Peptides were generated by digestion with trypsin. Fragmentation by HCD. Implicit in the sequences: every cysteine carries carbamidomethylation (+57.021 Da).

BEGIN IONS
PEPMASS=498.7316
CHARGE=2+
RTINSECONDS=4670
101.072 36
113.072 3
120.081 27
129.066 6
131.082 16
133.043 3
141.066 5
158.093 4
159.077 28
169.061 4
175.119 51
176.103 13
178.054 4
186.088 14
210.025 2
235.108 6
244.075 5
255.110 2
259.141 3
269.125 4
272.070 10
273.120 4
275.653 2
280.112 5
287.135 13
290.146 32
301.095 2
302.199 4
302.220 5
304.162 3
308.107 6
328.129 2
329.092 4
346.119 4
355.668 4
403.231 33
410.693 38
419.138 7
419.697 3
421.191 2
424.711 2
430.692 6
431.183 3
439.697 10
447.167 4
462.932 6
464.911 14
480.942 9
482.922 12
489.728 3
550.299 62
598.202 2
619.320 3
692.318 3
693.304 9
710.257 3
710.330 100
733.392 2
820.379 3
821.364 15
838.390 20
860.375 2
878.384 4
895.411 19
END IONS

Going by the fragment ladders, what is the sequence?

In neutral form, the 2+ precursor at m/z 498.7316 has a mass of 995.449 Da.

The y-ion series, read from the C-terminus, with a start of 19.018 (water plus a proton):
y1 175.119: +156.101 = R
y2 290.146: +115.027 = D
y3 403.231: +113.085 = L/I
y4 550.299: +147.068 = F
y5 710.330: +160.031 = C(+57.02)
y6 838.390: +128.060 = Q
y7 895.411: +57.021 = G
Subtract the last y ion from the whole peptide (MH+): 101.04 = T

b series, N-terminal end first, starting from the mass of a proton (1.007):
b2 159.077: +158.070 = a gap (could be A + S, or G + T, in either order)
b3 287.135: +128.058 = Q
b4 447.167: +160.032 = C(+57.02)

Matched to TGQCFIDR, 995.449 Da calc. These steps cannot tell L from I.

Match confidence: 99%
Identified fragments:
710.33 → y5
550.30 → y4
175.12 → y1
410.69 → y6-H2O^2+
101.07 → immonium Q
403.23 → y3
290.15 → y2
159.08 → b2
120.08 → immonium F
838.39 → y6
895.41 → y7
131.08 → a2
821.36 → y6-NH3
186.09 → int(GQ)
287.14 → b3
439.70 → y7-NH3^2+
693.30 → y5-NH3
308.11 → int(CF)
141.07 → b2-H2O
280.11 → int(CF-CO)
158.09 → y1-NH3
269.13 → b3-H2O
355.67 → y5^2+
447.17 → b4
878.38 → y7-NH3
273.12 → y2-NH3
346.12 → int(GQC)
259.14 → a3
419.70 → y6^2+
489.73 → prec-H2O^2+
133.04 → immonium C(cam)
692.32 → y5-H2O
820.38 → y6-H2O
421.19 → int(CFI)
275.65 → y4^2+